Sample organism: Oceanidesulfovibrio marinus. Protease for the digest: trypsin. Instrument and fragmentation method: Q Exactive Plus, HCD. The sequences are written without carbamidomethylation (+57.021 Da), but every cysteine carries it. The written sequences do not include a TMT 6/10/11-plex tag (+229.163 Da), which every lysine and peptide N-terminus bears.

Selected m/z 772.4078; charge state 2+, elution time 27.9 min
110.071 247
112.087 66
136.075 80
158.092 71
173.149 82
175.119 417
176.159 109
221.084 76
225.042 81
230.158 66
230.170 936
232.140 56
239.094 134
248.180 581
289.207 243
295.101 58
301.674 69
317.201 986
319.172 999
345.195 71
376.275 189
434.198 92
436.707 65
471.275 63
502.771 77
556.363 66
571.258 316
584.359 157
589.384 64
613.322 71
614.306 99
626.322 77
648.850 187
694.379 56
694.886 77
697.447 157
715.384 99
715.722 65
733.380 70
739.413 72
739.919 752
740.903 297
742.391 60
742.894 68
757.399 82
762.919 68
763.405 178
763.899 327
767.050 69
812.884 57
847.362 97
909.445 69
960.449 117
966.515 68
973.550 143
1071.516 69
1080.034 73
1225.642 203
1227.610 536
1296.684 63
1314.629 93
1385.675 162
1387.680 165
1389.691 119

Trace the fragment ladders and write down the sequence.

Charge 2+ and m/z 772.4078 put the neutral mass of the precursor at 1542.801 Da.

y-ion series, C-terminus onward, starting at 19.018 (water plus a proton):
y1 175.119: +156.101 = R
y2 232.140: +57.021 = G
y3 319.172: +87.032 = S
y4 434.198: +115.026 = D
y5 571.258: +137.060 = H
y7 847.362: +276.104 = possibly E + F
y8 960.449: +113.087 = L/I
y(n) 1227.610: +267.161 = a gap that this step does not resolve
Final y -> MH+: 316.20 = S with the terminal +229.16

Stepping through the b ions from the N-terminus, beginning from a proton (1.007):
b1 317.201: +316.194 = S with the terminal +229.16
b3 471.275: +154.074 = possibly G + P
b4 584.359: +113.084 = L/I
b5 697.447: +113.088 = L/I
b7 973.550: +276.103 = possibly E + F
b9 1225.642: +252.092 = possibly D + H
The whole peptide (MH+ - H2O) lies 300.16 above the last b ion, matching a gap that this step does not resolve

Result: S<gap 154.074>LL<gap 276.103>HDSGR, incomplete where a mass is shown. I and L are not distinguished.

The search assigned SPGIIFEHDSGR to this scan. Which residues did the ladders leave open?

PG weighs 154.074, for the gap of 154.074.
FE weighs 276.111, for the gap of 276.103.
Peptide mass: 1542.799 Da (calculated).

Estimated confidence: 99%
Assignments: 110.07 is imm. H; 112.09 is imm. R-NH3; 158.09 is y1-NH3; 175.12 is y1; 230.17 is cleaved tag; 232.14 is y2; 289.21 is a1; 317.20 is b1; 319.17 is y3; 434.20 is y4; 471.28 is b3; 556.36 is a4; 571.26 is y5; 584.36 is b4; 613.32 is b9^2; 614.31 is y11^2; 697.45 is b5; 763.41 is precursor-H2O^2; 763.90 is precursor-H2O^2+i; 847.36 is y7; 960.45 is y8; 973.55 is b7; 1225.64 is b9; 1227.61 is y11